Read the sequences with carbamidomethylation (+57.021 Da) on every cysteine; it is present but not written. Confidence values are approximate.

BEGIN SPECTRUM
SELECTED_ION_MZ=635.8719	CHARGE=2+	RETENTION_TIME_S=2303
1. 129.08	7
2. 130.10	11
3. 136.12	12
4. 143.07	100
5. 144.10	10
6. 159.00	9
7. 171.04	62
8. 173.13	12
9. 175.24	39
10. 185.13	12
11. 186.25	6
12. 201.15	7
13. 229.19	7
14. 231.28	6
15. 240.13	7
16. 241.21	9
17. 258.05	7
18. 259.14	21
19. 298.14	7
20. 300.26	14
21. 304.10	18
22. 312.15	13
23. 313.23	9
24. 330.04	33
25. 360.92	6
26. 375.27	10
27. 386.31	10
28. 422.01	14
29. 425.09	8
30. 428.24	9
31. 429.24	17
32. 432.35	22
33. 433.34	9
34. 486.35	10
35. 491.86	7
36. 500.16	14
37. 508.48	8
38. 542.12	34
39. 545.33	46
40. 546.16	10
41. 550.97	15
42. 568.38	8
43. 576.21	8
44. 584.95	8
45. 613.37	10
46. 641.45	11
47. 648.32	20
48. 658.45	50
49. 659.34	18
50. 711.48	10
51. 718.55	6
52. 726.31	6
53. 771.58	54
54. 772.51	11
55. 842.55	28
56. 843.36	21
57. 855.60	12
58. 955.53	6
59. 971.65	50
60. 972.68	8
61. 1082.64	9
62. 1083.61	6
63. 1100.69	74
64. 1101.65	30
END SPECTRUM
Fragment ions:
mz,ion
175.24,y1
304.10,y2
432.35,y3
545.33,y4
658.45,y5
330.04,y5++
771.58,y6
386.31,y6++
842.55,y7
422.01,y7++
971.65,y8
486.35,y8++
1100.69,y9
550.97,y9++
171.04,b2
300.26,b3
429.24,b4
500.16,b5
613.37,b6
726.31,b7
641.45,y5-NH3
1082.64,y9-H2O
143.07,a2
546.16,y4 13C
659.34,y5 13C
772.51,y6 13C
972.68,y8 13C
1101.65,y9 13C
Candidate: AVEEALLIKER
Estimated probability: 0.99
Could also be: none
Modifications: none | Error: -0.0 ppm | Explained intensity: 68% | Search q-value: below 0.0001 | Organism: Mycolicibacterium smegmatis | Stretches of unproven order: A1-V2

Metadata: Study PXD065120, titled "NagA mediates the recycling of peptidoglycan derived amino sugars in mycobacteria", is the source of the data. This sample is of Mycolicibacterium smegmatis origin. Sample conditions: material: whole cells; medium: Middlebrook 7H9; time: mid-exponential phase (OD600 0.8); genotype: wild type. The digest was prepared with trypsin. Spectra from Orbitrap Fusion. The fragment scans are low resolution (about ±0.5 m/z).